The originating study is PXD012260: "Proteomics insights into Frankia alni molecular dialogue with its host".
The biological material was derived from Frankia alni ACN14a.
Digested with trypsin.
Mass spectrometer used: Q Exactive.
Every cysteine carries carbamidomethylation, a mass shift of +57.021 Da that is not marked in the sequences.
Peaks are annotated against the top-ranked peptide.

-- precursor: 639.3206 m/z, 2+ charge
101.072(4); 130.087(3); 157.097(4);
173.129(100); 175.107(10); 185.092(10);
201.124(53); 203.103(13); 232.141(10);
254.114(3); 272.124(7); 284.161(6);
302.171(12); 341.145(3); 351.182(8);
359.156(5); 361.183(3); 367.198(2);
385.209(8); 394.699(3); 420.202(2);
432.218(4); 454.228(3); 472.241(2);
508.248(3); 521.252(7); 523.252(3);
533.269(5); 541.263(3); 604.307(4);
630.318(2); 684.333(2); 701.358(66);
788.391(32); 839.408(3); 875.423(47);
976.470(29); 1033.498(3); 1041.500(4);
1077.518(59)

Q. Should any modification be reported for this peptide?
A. No.

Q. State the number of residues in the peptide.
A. Number of residues: 13.

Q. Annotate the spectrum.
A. 232.141 is y2, 361.183 is y3, 432.218 is y4, 533.269 is y5, 604.307 is y6, 701.358 is y7, 351.182 is y7++, 788.391 is y8, 394.699 is y8++, 875.423 is y9, 976.470 is y10, 1077.518 is y11, 201.124 is b2, 302.171 is b3, 684.333 is y7-NH3, 284.161 is b3-H2O, 385.209 is b4-H2O, 472.241 is b5-H2O, 173.129 is a2, 630.318 is prec-H2O++, 157.097 is SP-CO internal, 175.107 is TT-CO internal, 185.092 is SP internal, 203.103 is TT internal, 254.114 is SSP-H2O internal, 272.124 is SSP internal, 359.156 is TAEG internal

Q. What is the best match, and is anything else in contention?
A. TVTTSSPATAEGR, probability 99%

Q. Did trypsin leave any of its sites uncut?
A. The peptide contains none.